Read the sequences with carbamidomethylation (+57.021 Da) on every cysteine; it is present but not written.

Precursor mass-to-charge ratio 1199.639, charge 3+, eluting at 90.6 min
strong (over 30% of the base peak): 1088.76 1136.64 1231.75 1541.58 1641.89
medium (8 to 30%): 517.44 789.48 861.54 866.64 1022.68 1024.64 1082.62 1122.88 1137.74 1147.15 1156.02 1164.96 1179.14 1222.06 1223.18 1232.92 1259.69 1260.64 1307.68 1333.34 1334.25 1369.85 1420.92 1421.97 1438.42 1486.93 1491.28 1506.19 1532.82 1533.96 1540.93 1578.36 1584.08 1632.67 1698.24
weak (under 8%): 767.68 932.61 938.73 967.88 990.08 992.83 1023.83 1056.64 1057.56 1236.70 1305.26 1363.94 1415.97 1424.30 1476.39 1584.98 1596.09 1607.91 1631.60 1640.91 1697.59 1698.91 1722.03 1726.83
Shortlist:
1. LIASVADDEAAVPNNKITVVGVGQVGM(ox)ACAISILGK (90%)
Modified residues: oxidation on M27
Elemental formula: C155H266N42O51S2
Monoisotopic mass: 3595.8954 Da
Bond coverage: 12 of 35
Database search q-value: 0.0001
Neutral mass: 3595.895 Da
What each peak is: 517.44 is y5 | 861.54 is y8 | 932.61 is y9 | 938.73 is y19^2 | 1056.64 is b11 | 1057.56 is b11+i | 1088.76 is b22^2 | 1136.64 is y11 | 1222.06 is y24^2 | 1259.69 is b26^2 | 1333.34 is b27^2 or y27-H2O^2 | 1363.94 is y13 | 1420.92 is y14 | 1421.97 is y14+i | 1540.93 is b31^2 | 1640.91 is b33^2 | 1697.59 is b34^2 | 1722.03 is b17

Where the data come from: Digestion protease: trypsin. MS2 resolution: low (0.5 m/z tolerance).